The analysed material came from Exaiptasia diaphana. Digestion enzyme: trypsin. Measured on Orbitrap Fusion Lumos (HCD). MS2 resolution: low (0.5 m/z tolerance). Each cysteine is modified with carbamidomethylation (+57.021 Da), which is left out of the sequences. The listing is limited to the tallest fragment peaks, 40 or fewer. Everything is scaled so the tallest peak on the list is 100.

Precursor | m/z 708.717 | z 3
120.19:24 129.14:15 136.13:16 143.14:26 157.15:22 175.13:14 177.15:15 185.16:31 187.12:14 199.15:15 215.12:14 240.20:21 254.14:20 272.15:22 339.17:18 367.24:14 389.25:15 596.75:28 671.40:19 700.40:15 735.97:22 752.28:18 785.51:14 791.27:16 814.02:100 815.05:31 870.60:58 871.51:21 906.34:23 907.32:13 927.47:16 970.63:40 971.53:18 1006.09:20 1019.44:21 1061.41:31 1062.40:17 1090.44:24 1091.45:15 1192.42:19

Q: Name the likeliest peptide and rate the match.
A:
1. IASLIGVEGGHAIDSSLDTLR: 0.99

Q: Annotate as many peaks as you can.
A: 157.15 -> a2 or y1-H2O; 175.13 -> y1; 185.16 -> b2; 254.14 -> b3-H2O; 272.15 -> b3; 367.24 -> b4-H2O; 389.25 -> y3; 671.40 -> y13++; 735.97 -> y14++; 785.51 -> y15++; 791.27 -> y7; 814.02 -> y16++; 870.60 -> y17++; 906.34 -> y8; 907.32 -> y8 iso1; 927.47 -> y18++; 970.63 -> y19++; 1006.09 -> y20++; 1019.44 -> y9; 1090.44 -> y10; 1091.45 -> y10 iso1